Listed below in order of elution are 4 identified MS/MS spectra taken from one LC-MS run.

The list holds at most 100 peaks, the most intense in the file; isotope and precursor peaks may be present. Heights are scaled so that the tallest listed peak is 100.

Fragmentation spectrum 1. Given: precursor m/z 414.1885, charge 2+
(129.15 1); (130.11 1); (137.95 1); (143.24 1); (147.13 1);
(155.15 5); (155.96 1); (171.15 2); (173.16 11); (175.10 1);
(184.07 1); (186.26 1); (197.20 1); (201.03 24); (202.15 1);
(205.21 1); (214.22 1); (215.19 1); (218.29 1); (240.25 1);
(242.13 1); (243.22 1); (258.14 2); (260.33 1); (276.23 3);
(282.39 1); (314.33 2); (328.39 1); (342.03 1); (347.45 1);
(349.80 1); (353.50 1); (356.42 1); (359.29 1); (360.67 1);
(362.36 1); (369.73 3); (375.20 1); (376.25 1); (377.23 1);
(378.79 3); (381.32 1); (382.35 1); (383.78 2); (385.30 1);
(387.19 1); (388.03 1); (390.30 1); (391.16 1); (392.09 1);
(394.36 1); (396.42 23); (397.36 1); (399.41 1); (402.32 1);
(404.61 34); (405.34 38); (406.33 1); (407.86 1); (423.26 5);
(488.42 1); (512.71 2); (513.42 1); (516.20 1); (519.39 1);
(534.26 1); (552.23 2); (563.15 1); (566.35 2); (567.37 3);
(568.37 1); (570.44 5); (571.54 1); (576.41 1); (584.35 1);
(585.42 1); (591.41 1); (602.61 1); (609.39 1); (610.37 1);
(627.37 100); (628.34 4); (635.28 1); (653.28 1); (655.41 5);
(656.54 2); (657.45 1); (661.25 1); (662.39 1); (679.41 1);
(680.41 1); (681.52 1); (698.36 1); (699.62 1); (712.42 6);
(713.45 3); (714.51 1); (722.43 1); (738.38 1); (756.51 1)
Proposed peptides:
1) AEGFM[+15.9949]TR, 0.99
Modifications: oxidation on M5
Chemical formula: C34H54N10O12S
Share of listed intensity explained: 60%
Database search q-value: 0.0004
Measured neutral mass: 826.362 Da
Stretches of unproven order: T6-R7
Fragment assignments:
a_2+	173.16
b_2+	201.03
y_2+	276.23
y_6-H2O++	369.73
y_6++	378.79
prec-H2O++	405.34
y_3+	423.26
y_4+	570.44
y_4+ 13C	571.54
y_5+	627.37
y_5+ 13C	628.34

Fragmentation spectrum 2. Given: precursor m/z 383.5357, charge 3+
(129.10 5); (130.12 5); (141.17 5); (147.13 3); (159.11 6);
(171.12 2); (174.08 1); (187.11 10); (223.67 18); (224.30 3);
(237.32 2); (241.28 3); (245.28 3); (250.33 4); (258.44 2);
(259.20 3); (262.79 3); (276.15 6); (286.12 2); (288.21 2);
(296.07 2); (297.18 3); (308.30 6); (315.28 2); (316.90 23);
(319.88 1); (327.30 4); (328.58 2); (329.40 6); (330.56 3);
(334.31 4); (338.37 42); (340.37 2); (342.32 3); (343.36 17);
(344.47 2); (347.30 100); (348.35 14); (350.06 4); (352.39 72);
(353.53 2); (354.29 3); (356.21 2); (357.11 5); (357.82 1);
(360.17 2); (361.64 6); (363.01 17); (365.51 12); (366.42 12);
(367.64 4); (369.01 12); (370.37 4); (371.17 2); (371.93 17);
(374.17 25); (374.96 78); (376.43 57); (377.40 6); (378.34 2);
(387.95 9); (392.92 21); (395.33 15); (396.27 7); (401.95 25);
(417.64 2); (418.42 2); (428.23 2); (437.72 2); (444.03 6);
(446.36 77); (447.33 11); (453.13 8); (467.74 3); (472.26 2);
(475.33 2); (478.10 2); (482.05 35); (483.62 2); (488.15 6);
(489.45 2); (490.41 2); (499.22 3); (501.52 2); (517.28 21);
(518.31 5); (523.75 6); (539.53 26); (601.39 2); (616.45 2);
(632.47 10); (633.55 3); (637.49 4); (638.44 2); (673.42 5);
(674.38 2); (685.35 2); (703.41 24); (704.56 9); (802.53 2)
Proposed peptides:
1) ADKTTWVAEK, 0.99
Modifications: none
Chemical formula: C51H81N13O17
Share of listed intensity explained: 50%
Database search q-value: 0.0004
Measured neutral mass: 1147.585 Da
Stretches of unproven order: K3-T5
Fragment assignments:
y_1+	147.13
b_2+	187.11
y_4++	223.67
y_2+	276.15
y_5++	316.90
b_6-H2O++	343.36
y_3+	347.30
b_6++	352.39
b_7-H2O++	392.92
b_7++	401.95
y_4+	446.36
y_4+ 13C	447.33
y_8++	482.05
b_5+	517.28
b_5+ 13C	518.31
y_9++	539.53
y_5+	632.47
y_5+ 13C	633.55
b_6+	703.41
b_6+ 13C	704.56
b_7+	802.53

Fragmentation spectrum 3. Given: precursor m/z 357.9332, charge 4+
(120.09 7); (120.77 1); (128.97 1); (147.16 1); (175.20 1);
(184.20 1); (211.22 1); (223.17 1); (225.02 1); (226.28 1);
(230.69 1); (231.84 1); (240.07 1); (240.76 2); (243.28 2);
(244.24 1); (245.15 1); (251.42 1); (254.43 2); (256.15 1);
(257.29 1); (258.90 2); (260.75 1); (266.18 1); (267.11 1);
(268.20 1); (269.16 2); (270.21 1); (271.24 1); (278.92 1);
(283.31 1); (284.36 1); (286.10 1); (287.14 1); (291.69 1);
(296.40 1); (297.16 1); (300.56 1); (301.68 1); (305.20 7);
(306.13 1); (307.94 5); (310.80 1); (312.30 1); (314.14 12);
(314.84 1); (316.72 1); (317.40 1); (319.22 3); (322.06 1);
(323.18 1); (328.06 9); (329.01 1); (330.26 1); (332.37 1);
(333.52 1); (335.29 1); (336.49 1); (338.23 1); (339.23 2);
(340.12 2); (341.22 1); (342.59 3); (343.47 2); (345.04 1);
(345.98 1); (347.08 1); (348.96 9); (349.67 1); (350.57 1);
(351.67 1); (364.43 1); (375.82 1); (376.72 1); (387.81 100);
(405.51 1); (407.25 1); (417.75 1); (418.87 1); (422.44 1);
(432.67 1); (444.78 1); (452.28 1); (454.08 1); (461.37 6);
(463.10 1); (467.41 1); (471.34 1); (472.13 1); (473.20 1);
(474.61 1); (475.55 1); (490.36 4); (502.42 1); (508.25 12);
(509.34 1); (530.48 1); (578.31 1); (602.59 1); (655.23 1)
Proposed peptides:
1) KYDTFGDDALKR, 0.85
2) anything else, 0.15
Modifications: none
Chemical formula: C63H97N17O21
Share of listed intensity explained: 62%
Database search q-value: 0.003
Measured neutral mass: 1427.704 Da
Stretches of unproven order: K1-T4, G6-R12
Fragment assignments:
F immonium	120.09
y_7+++	258.90
y_8+++	307.94
b_5++	328.06
y_7++	387.81
y_8++	461.37
b_4-H2O+	490.36
b_4+	508.25
b_4+ 13C	509.34

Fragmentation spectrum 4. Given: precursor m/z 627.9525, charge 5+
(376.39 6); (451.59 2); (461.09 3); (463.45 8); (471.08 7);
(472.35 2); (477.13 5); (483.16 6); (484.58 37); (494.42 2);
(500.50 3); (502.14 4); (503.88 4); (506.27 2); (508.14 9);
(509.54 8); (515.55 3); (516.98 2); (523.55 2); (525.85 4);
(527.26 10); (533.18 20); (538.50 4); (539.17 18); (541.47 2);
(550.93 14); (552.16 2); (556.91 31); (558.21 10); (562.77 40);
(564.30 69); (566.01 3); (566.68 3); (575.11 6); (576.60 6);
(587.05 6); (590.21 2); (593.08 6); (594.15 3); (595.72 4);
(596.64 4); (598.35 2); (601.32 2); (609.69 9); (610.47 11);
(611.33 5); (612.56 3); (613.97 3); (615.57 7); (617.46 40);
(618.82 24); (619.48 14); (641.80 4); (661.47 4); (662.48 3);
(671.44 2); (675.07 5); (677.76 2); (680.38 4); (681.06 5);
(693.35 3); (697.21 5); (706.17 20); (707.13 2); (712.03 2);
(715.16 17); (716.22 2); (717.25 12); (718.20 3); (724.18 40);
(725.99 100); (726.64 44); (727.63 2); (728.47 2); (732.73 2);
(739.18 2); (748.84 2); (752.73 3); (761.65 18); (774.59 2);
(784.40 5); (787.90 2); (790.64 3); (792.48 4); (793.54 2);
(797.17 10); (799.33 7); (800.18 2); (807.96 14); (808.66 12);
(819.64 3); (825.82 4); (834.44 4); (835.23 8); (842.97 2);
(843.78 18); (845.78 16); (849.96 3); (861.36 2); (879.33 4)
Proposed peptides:
1) TAPKPAVVRPMPNSPAAPTTPVVKPAAPSTGK, 0.90
Modifications: none
Chemical formula: C140H235N39O40S
Share of listed intensity explained: 37%
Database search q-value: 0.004
Measured neutral mass: 3134.726 Da
Stretches of unproven order: T1-S14, P18-K32
Fragment assignments:
y_16+++	508.14
b_16+++	539.17
b_17+++	562.77
y_18+++	564.30
b_14++	724.18
y_15++	725.99
y_16++	761.65
y_17++	797.17
b_16++	807.96
b_17++	843.78
y_18++	845.78

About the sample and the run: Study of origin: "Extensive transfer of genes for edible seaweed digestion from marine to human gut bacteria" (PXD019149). The sample under study is from Bacteroides thetaiotaomicron. Bacteroides thetaiotaomicron strain 3731 was grown on seaweed-derived carrageenan or galactose as the sole carbon source, in triplicate. Soluble, secreted and membrane proteomes were enriched and analysed by LC-MS/MS to find proteins used in seaweed polysaccharide degradation. Cells harvested in mid-exponential phase; soluble proteome by sonication, then SDS-PAGE with 10 gel slices and trypsin digestion; nano-UPLC C18 reversed-phase on LTQ-Orbitrap. Sample details: strain: 3731. The enzyme used for digestion was trypsin. Data were collected with CID fragmentation on LTQ Orbitrap Classic. Fragment masses are of low resolution, good to about 0.5 m/z.